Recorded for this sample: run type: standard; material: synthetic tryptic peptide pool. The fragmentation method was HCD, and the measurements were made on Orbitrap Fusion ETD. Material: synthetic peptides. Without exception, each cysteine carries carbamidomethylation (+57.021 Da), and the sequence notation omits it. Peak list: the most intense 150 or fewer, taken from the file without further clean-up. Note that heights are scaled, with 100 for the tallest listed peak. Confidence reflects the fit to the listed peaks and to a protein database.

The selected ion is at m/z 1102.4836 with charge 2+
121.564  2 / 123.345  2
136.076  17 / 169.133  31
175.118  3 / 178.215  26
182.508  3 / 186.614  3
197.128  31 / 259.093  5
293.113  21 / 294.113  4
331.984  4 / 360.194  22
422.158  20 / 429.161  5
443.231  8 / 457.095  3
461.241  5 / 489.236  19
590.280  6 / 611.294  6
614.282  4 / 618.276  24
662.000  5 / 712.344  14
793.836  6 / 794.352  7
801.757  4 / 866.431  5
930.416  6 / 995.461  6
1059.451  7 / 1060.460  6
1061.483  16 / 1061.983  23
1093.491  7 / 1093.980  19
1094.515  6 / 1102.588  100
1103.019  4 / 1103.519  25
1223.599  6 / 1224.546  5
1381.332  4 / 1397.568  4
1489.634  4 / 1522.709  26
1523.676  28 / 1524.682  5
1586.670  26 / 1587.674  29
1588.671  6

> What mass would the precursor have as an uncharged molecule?
2202.953 Da, which is the difference m/z − 1.00728 multiplied by 2.

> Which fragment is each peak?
[(197.128, "b_2"), (169.133, "a_2"), (1587.674, "y_13 iso1"), (1586.670, "y_13"), (618.276, "b_5"), (360.194, "b_3"), (293.113, "int. YE"), (422.158, "int. YEE"), (489.236, "b_4"), (1093.980, "p-NH3++"), (136.076, "Imm-Y"), (712.344, "y_5"), (1059.451, "y_8"), (1093.491, "p-H2O++"), (930.416, "y_7"), (590.280, "a_5"), (611.294, "y_4"), (1094.515, "y_9-CH4SO"), (1060.460, "y_8 iso1"), (995.461, "y_8-CH4SO"), (1588.671, "y_13 iso2"), (793.836, "y_13++"), (259.093, "int. EE"), (461.241, "a_4"), (429.161, "int. EPSD"), (1489.634, "y_12"), (294.113, "int. YE iso1"), (175.118, "y_1")]

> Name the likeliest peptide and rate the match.
1. PVYEEPSDEVEAM(ox)TYLCR (prob. 99%)

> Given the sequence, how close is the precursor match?
Referenced to the computed m/z of 1102.4797, the error is +3.5 ppm.

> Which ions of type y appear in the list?
y1, y4, y5, y7, y8, y12 and y13.

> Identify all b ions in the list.
b2, b3, b4 and b5.